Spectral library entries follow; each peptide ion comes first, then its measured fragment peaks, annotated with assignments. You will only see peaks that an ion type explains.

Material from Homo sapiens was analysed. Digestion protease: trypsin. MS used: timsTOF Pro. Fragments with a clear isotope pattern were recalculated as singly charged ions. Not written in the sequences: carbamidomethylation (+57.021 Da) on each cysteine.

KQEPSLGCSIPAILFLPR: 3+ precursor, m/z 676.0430
333.182(3) b6-18(2+),
385.257(2) y3,
386.203(2) b3,
485.224(5) b9-18(2+),
520.332(2) y9(2+),
532.327(9) y4,
570.289(4) b5,
645.407(23) y5,
683.369(4) b6,
740.401(8) b7,
747.893(2) b14(2+),
758.496(11) y6,
812.923(2) b15-17(2+),
829.530(4) y7,
900.425(2) b8,
926.584(100) y8,
969.448(12) b9-18,
987.458(7) b9,
1072.543(2) a10,
1082.527(3) b10-18,
1100.541(23) b10
Match confidence: firm